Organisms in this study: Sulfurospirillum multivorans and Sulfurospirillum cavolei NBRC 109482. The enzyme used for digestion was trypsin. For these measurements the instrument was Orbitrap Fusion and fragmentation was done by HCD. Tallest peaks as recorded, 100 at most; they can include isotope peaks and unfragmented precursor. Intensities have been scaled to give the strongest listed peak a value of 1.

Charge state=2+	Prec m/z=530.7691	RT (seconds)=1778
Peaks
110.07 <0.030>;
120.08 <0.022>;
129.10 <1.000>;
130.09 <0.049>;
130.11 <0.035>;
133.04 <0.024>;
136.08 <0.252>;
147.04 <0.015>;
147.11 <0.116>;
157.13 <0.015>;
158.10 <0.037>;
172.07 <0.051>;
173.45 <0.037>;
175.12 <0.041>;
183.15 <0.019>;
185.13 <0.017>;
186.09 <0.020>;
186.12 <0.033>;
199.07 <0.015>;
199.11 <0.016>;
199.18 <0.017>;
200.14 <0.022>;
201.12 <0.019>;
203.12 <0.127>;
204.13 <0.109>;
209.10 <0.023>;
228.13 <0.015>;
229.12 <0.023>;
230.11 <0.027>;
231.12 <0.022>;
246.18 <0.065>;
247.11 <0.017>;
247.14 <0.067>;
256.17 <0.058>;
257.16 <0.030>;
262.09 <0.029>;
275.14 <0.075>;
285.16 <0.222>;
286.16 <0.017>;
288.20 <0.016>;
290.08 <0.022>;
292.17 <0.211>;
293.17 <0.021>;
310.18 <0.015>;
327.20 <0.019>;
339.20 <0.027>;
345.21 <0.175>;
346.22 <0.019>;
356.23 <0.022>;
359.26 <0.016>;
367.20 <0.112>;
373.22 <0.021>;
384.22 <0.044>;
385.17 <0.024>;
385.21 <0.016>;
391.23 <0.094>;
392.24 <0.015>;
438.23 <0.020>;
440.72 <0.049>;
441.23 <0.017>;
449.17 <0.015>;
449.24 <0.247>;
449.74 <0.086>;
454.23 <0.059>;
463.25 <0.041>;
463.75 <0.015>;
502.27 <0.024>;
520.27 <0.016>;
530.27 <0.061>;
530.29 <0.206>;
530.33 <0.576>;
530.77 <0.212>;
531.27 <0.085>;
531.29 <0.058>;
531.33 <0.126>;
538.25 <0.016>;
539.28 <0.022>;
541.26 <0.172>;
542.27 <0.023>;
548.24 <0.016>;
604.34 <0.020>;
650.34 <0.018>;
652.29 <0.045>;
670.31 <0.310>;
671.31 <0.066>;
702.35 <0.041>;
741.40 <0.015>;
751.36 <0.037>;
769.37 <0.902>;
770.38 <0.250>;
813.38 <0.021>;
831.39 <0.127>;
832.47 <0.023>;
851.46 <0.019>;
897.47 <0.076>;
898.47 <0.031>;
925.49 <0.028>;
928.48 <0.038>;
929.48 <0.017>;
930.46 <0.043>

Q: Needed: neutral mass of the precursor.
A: Neutral mass = 2 × (m/z − 1.00728) = 1059.524 Da.

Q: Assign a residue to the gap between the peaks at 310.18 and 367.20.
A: Subtraction gives 57.02, which matches the residue mass of glycine (G) (57.02).

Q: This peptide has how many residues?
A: Number of residues: 8.

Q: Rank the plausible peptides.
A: YKRMDGYK 85%

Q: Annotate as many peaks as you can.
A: 129.10 (y1-18); 130.09 (y1-17); 130.11 (y1-18 M+1); 136.08 (Imm-Y); 147.11 (y1); 275.14 (b2-17); 292.17 (b2); 293.17 (b2 M+1); 310.18 (y2); 367.20 (y3); 440.72 (y7-17^2+); 441.23 (y7-17^2+ M+1); 449.24 (y7^2+); 449.74 (y7^2+ M+1); 530.77 (precursor^2+); 531.27 (internal KRMD); 751.36 (b6); 769.37 (y6); 770.38 (y6 M+1); 897.47 (y7); 898.47 (y7 M+1)

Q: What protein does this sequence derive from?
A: Valine--tRNA ligase (valS, A0A2D3WAK2, Sulfurospirillum cavolei), residues 72 to 79.

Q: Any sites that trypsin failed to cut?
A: 2, after K2 and R3.

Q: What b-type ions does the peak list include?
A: b2 and b6.